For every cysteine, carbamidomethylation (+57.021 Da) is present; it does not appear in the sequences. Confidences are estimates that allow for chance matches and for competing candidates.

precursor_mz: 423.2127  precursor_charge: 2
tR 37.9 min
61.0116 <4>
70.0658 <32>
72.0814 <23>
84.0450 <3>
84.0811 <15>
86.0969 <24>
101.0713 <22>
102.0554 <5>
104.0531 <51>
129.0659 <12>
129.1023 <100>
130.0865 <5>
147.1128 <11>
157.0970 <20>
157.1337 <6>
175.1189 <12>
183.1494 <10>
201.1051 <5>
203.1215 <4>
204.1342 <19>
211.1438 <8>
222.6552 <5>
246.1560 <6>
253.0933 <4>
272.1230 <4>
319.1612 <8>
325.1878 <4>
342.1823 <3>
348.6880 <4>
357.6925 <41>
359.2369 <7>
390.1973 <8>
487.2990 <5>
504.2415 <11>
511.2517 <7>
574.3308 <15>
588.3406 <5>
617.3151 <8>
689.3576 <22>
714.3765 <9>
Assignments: 129.1023 = y1-H2O | 104.0531 = imm. M | 357.6925 = y7²⁺ | 70.0658 = imm. P | 86.0969 = imm. L/I | 204.1342 = y2 | 84.0811 = imm. K-NH3 | 504.2415 = y5 | 147.1128 = y1 | 183.1494 = internal PL-CO | 714.3765 = y7 | 319.1612 = y3 | 211.1438 = internal PL | 390.1973 = y4 | 511.2517 = internal PLNAN[Deamidated] | 130.0865 = y1-NH3 | 201.1051 = a2 | 325.1878 = internal PLN | 342.1823 = b3
Best candidate: MPLNAN[Deamidated]GK [near certain]
Molecular formula: C35H60N10O12S | Calculated monoisotopic mass: 844.4113 Da | Precursor error: -0.5 ppm | Matched intensity: 66% | Cleavages seen: 6 of 7 | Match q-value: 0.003 | Species: Pseudomonas aeruginosa

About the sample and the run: The analysed material came from Pseudomonas aeruginosa PAO1. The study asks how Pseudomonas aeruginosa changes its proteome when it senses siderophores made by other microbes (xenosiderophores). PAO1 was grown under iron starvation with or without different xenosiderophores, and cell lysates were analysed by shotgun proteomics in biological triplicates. Conditions of this sample: strain: PAO1; material: cell lysate; medium: iron-starvation medium. Enzyme: trypsin. MS/MS acquired on Q Exactive.